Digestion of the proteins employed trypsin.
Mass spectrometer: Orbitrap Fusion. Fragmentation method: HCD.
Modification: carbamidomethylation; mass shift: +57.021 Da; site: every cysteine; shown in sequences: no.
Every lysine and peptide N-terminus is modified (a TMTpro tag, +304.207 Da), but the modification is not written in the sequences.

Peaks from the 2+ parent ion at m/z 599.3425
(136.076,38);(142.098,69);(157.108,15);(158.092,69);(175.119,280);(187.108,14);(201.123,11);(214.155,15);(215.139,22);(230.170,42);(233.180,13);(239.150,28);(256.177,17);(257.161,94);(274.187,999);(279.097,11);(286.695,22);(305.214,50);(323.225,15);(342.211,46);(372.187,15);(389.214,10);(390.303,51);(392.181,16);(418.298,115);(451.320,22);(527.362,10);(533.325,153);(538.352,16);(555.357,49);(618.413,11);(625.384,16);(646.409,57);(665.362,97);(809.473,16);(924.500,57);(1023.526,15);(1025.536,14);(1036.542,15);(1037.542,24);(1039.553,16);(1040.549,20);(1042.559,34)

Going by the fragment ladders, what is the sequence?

A precursor at m/z 599.3425 with charge 2+ means a neutral mass of 1196.670 Da.

For the y series, read from the C-terminus and start from water plus a proton (19.018):
y1 175.119: +156.101 = R
y2 274.187: +99.068 = V
y3 389.214: +115.027 = D
y5 665.362: +276.148 = a gap (could be L/I + Y, in either order)
Gap between the last y ion and the whole peptide (MH+): 532.32 = a gap (could be D + L/I, or E + V, or M + P, after taking off the terminal +304.21, in either order)

Series: b; read from: N-terminus; start: a proton (1.007):
b1 418.298: +417.291 = L/I with the terminal +304.21
b2 533.325: +115.027 = D
b3 646.409: +113.084 = L/I
b4 809.473: +163.064 = Y
b5 924.500: +115.027 = D
From the end of the b ladder to the whole peptide (MH+, less water): 255.17 = a gap (could be R + V, in either order)

For the matched peptide, IDLYDVR, the calculated mass is 1196.673 Da. Caveat: nothing in these steps tells L from I.

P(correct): 99%
Peak identities: 175.119 is y_1 | 274.187 is y_2 | 389.214 is y_3 | 665.362 is y_5 | 418.298 is b_1 | 533.325 is b_2 | 646.409 is b_3 | 809.473 is b_4 | 924.500 is b_5 | 157.108 is y_1-H2O | 158.092 is y_1-NH3 | 256.177 is y_2-H2O | 257.161 is y_2-NH3 | 372.187 is y_3-NH3 | 390.303 is a_1 | 618.413 is a_3 | 279.097 is internal YD | 392.181 is internal DLY | 136.076 is Imm-Y | 305.214 is tag ion